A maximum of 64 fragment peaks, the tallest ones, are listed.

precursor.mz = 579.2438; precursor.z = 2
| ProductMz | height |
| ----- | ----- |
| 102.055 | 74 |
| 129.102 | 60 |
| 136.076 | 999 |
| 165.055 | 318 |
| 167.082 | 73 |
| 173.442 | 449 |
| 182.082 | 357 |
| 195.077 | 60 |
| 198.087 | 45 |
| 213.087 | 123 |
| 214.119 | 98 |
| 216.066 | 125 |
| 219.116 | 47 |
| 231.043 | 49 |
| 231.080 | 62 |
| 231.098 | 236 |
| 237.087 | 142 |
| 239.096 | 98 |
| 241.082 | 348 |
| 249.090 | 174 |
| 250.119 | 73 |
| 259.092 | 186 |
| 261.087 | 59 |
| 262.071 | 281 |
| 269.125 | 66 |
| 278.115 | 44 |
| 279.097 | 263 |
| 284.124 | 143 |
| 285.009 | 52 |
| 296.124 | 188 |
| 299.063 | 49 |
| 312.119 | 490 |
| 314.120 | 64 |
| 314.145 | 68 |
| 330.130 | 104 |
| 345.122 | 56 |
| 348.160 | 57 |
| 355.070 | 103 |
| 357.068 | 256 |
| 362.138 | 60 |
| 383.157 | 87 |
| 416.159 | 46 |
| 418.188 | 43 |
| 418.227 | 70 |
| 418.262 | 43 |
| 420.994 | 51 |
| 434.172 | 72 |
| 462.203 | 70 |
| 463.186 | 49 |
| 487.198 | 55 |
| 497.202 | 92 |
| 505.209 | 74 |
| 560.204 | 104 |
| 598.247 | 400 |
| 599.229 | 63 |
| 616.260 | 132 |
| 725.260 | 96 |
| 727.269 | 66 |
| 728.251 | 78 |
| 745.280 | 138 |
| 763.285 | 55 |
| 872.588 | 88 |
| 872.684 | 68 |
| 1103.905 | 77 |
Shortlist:
1. EEAANTM[Oxidation]VNY 0.99
Modifications: oxidation on M7
Precursor mass error: +2.1 ppm
Bond coverage: 6 of 9
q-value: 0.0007
Observed mass: 1156.473 Da
Peak assignments: 182.082 = y1 | 296.124 = y2 | 259.092 = b2 | 330.130 = b3 | 616.260 = b6 | 763.285 = b7 | 278.115 = y2-H2O | 279.097 = y2-NH3 | 241.082 = b2-H2O | 312.119 = b3-H2O | 383.157 = b4-H2O | 497.202 = b5-H2O | 598.247 = b6-H2O | 599.229 = b6-NH3 | 745.280 = b7-H2O | 102.055 = a1 | 231.098 = a2 | 214.119 = int. VN | 231.080 = int. TM[Oxidation]-H2O | 249.090 = int. TM[Oxidation] | 348.160 = int. TM[Oxidation]V | 434.172 = int. ANTM[Oxidation] | 462.203 = int. NTM[Oxidation]V | 136.076 = imm(Y)

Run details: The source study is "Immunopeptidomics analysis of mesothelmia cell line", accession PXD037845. The origin of the sample is Homo sapiens. Protease digestion: not performed. The mass spectrometer used for acquisition was Orbitrap Fusion.